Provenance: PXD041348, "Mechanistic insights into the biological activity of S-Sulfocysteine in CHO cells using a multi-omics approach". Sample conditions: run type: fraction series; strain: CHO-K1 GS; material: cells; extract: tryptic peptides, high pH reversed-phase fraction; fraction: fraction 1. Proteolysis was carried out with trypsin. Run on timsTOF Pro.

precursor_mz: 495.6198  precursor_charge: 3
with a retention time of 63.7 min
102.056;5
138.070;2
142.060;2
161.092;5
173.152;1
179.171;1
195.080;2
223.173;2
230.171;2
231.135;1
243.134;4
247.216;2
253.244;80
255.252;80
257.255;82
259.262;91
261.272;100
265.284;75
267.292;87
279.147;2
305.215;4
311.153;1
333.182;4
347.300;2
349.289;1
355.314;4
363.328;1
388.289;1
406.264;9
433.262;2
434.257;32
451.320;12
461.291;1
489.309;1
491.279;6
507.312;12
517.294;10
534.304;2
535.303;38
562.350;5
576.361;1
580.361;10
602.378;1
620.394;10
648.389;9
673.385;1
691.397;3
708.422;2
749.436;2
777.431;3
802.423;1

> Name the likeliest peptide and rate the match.
(tmtpro)-ETIEQEK(tmtpro)
Estimated confidence: 99%
Not ruled out: none in contention

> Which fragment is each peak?
102.056: imm E, 305.215: whole tag, 406.264: a1, 434.257: b1, 451.320: y1, 507.312: a2, 517.294: b2-H2O, 535.303: b2, 562.350: y2-H2O, 580.361: y2, 620.394: a3, 648.389: b3, 691.397: y3-NH3, 708.422: y3, 749.436: a4, 777.431: b4